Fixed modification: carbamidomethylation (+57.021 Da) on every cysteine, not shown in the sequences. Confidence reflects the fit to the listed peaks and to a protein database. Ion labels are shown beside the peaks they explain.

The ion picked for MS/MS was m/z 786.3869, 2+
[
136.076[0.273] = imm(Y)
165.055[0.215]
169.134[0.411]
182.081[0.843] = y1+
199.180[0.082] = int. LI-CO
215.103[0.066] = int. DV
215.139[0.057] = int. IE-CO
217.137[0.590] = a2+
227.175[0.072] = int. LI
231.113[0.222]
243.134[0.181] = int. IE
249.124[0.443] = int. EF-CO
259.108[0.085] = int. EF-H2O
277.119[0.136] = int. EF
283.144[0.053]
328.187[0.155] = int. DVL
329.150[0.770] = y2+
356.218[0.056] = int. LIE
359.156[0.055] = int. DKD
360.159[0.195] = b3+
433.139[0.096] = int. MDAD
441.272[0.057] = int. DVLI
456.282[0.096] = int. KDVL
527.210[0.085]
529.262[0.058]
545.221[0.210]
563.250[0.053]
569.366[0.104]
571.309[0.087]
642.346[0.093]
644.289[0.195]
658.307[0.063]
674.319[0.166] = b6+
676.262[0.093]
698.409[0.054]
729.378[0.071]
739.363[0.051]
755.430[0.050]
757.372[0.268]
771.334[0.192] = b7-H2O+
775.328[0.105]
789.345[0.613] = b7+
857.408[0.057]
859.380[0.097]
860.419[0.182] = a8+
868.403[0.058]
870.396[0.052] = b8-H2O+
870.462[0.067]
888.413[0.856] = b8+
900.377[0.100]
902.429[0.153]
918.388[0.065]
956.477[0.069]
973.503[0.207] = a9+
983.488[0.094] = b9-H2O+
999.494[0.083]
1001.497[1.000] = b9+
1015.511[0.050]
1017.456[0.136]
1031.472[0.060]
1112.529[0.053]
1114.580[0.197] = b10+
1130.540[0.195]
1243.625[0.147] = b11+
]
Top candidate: IMDADKDVLIEFY
Confidence: very high, 99%
Calculated mass: 1570.7589 Da; Explained intensity: 68%; Backbone bonds with an ion: 8 of 12; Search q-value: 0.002; Protein match: Protein disulfide-isomerase (pdi-3, G5ED07); Location: 376-388; Protein's organism: Caenorhabditis elegans; Measured neutral mass: 1570.759 Da; Residues whose order the peaks leave open: I1-D3, A4-K6

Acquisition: This sample is of Caenorhabditis elegans origin. Recorded for this sample: strain: syp-4::ha(ie29); gfp::cosa-1(meIs8); genotype: HA-tagged SYP-4, GFP-tagged COSA-1; material: meiotic nuclei from germline; time: young adult (48 hours after L1); medium: peptone-enriched nematode growth medium with E. coli OP50; treatment: bait: anti-HA antibody (SYP-4::HA); extract: anti-HA immunoprecipitation, in-gel digestion. The peptides come from proteins digested with chymotrypsin.